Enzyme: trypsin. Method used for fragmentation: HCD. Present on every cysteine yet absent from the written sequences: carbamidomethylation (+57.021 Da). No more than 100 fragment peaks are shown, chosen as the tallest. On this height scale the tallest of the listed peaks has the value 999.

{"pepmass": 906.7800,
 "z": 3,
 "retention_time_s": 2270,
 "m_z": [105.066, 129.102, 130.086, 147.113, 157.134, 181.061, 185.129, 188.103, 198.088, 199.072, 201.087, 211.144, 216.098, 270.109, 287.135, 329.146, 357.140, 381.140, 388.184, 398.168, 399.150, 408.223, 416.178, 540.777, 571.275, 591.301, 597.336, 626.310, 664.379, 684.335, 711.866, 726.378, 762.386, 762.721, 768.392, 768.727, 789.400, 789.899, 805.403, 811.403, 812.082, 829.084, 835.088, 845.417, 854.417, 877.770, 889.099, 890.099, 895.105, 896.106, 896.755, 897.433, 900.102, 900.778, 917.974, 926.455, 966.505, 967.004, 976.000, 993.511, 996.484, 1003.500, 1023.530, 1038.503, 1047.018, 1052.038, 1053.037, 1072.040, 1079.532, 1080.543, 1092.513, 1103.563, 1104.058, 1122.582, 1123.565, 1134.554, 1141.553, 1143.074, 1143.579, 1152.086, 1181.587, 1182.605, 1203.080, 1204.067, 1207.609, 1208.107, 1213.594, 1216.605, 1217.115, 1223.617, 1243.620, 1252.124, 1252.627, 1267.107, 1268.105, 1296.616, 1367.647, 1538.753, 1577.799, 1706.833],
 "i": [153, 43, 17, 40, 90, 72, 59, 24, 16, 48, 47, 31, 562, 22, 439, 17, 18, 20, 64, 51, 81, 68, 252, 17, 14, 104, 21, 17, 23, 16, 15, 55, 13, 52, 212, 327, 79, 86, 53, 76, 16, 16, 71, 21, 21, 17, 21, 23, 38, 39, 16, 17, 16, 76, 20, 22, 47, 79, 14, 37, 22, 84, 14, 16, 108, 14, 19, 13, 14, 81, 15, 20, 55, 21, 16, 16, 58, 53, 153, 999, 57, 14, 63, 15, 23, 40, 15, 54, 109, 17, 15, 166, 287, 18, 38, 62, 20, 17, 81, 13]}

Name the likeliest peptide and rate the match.
SQAEPLSGNKEPLADTSSNQQKNFK
Conf.: near certain, 99%

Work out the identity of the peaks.
y1-18 129.102; y1-17 130.086; y1 147.113; LA-28 internal 157.134; LA internal 185.129; a2 188.103; b2-18 198.088; b2-17 199.072; AE internal 201.087; PL internal 211.144; b2 216.098; b3-17 270.109; b3 287.135; QAE internal 329.146; a4 388.184; b4-18 398.168; b4-17 399.150; y3 408.223; b4 416.178; y9^2+ 540.777; b11^2+ 571.275; y10^2+ 591.301; PLSGNK internal 597.336; b6 626.310; y5 664.379; y12^2+ 684.335; b14^2+ 711.866; y14^2+ 789.400; y14^2+ isotope 789.899; y22^3+ 811.403; y23^3+ 835.088; y15-17^2+ 845.417; b17-18^2+ 854.417; y24^3+ 877.770; p-18^3+ 900.778; y16^2+ 917.974; y8 993.511; y18^2+ 1003.500; y19-17^2+ 1038.503; y19^2+ 1047.018; y9 1080.543; y20^2+ 1103.563; b11 1141.553; y21-18^2+ 1143.074; y21-17^2+ 1143.579; y21^2+ 1152.086; y10 1181.587; b23-18^2+ 1204.067; y22-18^2+ 1207.609; y22-17^2+ 1208.107; y22^2+ 1216.605; y22^2+ isotope 1217.115; y23-17^2+ 1243.620; y23^2+ 1252.124; y23^2+ isotope 1252.627; y11 1296.616; y12 1367.647; y14 1577.799; y15 1706.833